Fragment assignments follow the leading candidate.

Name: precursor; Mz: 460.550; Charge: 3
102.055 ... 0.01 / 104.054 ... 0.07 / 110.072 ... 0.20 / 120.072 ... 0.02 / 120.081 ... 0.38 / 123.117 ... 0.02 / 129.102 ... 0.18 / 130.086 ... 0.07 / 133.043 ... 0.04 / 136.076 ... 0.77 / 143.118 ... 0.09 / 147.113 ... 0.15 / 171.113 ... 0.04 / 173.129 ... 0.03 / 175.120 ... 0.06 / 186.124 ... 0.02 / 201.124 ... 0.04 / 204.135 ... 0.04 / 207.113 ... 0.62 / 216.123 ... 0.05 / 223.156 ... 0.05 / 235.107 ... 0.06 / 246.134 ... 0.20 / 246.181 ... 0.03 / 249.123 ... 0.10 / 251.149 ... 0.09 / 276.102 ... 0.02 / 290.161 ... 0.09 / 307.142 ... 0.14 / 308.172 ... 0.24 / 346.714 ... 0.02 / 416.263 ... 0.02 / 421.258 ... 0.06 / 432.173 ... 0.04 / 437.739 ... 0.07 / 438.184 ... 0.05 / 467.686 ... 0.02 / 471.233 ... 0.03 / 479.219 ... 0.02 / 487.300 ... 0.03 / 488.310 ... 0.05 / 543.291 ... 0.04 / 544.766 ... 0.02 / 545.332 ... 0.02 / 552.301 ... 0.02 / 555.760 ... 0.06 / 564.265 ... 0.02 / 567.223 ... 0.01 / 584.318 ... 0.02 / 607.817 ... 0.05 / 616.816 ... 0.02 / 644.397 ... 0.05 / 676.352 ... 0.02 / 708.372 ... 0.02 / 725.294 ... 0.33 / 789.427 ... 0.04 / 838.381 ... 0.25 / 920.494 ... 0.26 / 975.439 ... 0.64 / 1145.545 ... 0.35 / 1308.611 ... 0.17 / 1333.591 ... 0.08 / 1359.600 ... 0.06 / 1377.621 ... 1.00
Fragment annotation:
- 147.113: y1 +K
- 307.142: y2 +C[Carbamidomethyl]
- 438.184: y3 +M
- 567.223: y4 +E
- 725.294: y6 +GT
- 838.381: y7 +L
- 975.439: y8 +H
- 544.766: y9^2 +I
- 1145.545: y10 +G
- 1308.611: y11 +Y
- 235.107: b2 +AY
- 129.102: y1-18
- 130.086: y1-17
- 479.219: y8-18^2
- 564.265: y10-18^2
- 207.113: a2
- 143.118: int GI-28
- 171.113: int GI
- 223.156: int IH-28
- 251.149: int IH
- 308.172: int GIH
- 421.258: int GIHL
- 471.233: int YGIH
- 102.055: immonium E
- 104.054: immonium M
- 110.072: immonium H
- 133.043: immonium C(cam)
- 136.076: immonium Y
Peptide candidates:
1. AYGIHLGTEMC[Carbamidomethyl]K - 90%
Calculated monoisotopic mass: 1378.6373 Da
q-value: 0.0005
Order taken from the database: G7-T8

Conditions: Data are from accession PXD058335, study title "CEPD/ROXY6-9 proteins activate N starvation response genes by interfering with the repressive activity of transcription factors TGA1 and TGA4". Sample: Arabidopsis thaliana. Proximity labeling (TurboID) was used to identify proteins near the glutaredoxin-like protein ROXY9/CEPD in Arabidopsis roots, to understand how CEPDs activate nitrogen starvation response genes through TGA1/TGA4 transcription factors. Roots from UBQ10:HA2-TurboID-ROXY9 lines (cepd quadruple mutant background) and a UBQ10:HA2-TurboID control line, grown under full-nutrition or full-to-low nitrogen transfer regimes, were biotin-labeled in 4 independent experiments. Sample details: strain: Col-0; material: root; treatment: biotin 150 µM, 1 h; extract: streptavidin pull-down of biotinylated proteins. The digesting enzyme was trypsin. Spectrometer: Q Exactive HF. The peak lists were processed by MaxQuant, which moves fragments of known charge to their 1+ m/z.